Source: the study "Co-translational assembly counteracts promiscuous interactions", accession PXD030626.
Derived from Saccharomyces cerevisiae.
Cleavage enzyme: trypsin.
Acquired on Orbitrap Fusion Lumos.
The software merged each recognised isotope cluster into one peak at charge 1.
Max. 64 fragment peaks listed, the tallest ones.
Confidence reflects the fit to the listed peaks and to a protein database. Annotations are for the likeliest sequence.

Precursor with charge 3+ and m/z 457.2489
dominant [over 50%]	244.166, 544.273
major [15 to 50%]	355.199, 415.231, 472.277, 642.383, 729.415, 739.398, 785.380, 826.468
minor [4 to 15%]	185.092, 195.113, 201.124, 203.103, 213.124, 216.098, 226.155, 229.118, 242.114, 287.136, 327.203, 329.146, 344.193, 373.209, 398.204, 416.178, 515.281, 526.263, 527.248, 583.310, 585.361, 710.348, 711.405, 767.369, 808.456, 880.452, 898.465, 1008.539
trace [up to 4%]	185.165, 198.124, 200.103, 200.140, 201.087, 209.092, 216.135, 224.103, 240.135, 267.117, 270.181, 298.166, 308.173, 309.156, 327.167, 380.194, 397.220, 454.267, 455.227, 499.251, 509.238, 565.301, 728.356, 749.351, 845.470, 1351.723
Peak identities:
244.166 y2
373.209 y3
472.277 y4
585.361 y5
642.383 y6
729.415 y7
826.468 y8
216.135 b2
344.193 b3
415.231 b4
544.273 b5
728.356 b7
785.380 b8
898.465 b9
226.155 y2-H2O
355.199 y3-H2O
454.267 y4-H2O
711.405 y7-H2O
808.456 y8-H2O
1008.539 y10-H2O
198.124 b2-H2O
327.167 b3-NH3
397.220 b4-H2O
398.204 b4-NH3
526.263 b5-H2O
527.248 b5-NH3
710.348 b7-H2O
767.369 b8-H2O
880.452 b9-H2O
185.092 internal-PS
200.103 internal-QA
201.087 internal-AE
201.124 internal-VE-CO
216.098 internal-SQ
224.103 internal-PSG-H2O
229.118 internal-VE
242.114 internal-PSG
270.181 internal-GIV
287.136 internal-SQA
329.146 internal-QAE
416.178 internal-SQAE
583.310 internal-PSGIVE
Best hit: KSQAEPSGIVEPK, 0.99
PTMs: none; Formula: C59H100N16O21; Explained intensity: 88%; Backbone bonds with an ion: 10 of 12; Protein match: Nucleolar protein NET1 (NET1, P47035); Protein positions: 505-517; Residues whose order the peaks leave open: K1-S2, P12-K13